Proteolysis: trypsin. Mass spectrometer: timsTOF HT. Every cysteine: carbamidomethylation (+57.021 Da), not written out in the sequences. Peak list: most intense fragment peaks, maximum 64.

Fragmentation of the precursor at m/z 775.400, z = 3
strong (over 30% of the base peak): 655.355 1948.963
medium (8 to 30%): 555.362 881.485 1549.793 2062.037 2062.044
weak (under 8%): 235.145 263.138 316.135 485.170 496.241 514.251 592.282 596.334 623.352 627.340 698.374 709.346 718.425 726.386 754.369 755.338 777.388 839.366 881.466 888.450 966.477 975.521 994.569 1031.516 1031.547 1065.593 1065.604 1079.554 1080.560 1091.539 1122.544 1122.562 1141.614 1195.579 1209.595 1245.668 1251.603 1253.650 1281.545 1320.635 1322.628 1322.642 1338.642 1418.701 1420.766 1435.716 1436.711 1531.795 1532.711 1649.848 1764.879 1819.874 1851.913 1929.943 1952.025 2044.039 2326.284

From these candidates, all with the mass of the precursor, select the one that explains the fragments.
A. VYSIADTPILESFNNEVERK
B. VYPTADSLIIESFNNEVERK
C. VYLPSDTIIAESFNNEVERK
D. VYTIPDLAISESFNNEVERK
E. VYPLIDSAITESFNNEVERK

Result: C, VYLPSDTIIAESFNNEVERK. Tally of matched b and y ions: 7 for A, 7 for B, 13 for C, 8 for D and 8 for E.

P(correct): 0.99
Peak annotations: {"888.450": "y7", "1122.562": "y9", "1251.603": "y10", "1322.628": "y11", "1435.716": "y12", "1649.848": "y14", "1764.879": "y15", "1851.913": "y16", "1948.963": "y17", "2062.044": "y18", "1031.516": "y18++", "263.138": "b2", "1436.711": "b13", "709.346": "y12-H2O++", "1531.795": "y13-NH3", "966.477": "y17-NH3++", "2044.039": "y18-H2O", "1418.701": "b13-H2O", "235.145": "a2", "514.251": "internal PSDTI"}